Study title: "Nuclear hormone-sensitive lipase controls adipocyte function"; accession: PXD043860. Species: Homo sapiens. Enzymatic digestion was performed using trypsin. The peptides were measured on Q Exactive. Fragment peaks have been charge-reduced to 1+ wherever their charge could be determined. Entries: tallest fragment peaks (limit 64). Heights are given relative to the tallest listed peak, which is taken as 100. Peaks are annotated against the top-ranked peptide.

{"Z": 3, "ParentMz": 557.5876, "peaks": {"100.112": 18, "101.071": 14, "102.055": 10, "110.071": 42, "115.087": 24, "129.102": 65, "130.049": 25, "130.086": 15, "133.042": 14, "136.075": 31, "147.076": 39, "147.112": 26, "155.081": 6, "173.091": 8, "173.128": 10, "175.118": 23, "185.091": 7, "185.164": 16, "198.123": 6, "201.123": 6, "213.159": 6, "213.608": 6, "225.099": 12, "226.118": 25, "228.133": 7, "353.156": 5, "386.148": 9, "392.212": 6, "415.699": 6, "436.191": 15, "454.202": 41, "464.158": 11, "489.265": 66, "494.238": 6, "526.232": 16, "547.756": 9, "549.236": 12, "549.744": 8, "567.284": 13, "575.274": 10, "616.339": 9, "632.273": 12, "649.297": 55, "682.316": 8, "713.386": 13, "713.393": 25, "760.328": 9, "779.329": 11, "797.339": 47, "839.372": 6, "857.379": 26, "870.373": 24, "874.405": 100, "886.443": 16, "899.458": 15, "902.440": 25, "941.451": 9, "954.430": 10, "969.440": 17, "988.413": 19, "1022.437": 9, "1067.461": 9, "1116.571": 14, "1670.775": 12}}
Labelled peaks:
m/z 147.112: y1 +K
m/z 392.212: y4 +SGT
m/z 489.265: y5 +P
m/z 649.297: y6 +C(+57.02)
m/z 874.405: y8 +PQ
m/z 225.099: b2 +HS
m/z 353.156: b3 +Q
m/z 454.202: b4 +T
m/z 567.284: b5 +I
m/z 682.316: b6 +D
m/z 797.339: b7 +D
m/z 1022.437: b9 +PQ
m/z 129.102: y1-H2O
m/z 130.086: y1-NH3
m/z 632.273: y6-NH3
m/z 760.328: y7-NH3
m/z 857.379: y8-NH3
m/z 436.191: b4-H2O
m/z 779.329: b7-H2O
m/z 185.091: internal PS
m/z 198.123: internal PQ-CO
m/z 226.118: internal PQ
m/z 386.148: internal PQC(+57.02)
m/z 101.071: imm(Q)
m/z 110.071: imm(H)
m/z 133.042: imm(C(cam))
Putative peptide: HSQTIDDPQC(+57.02)PSGTK
Match confidence: very strong
Mods: carbamidomethylation on C10
Elemental formula: C67H107N21O27S
Calculated monoisotopic mass: 1669.7366 Da
Precursor error: +2.6 ppm
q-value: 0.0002
Measured neutral mass: 1669.741 Da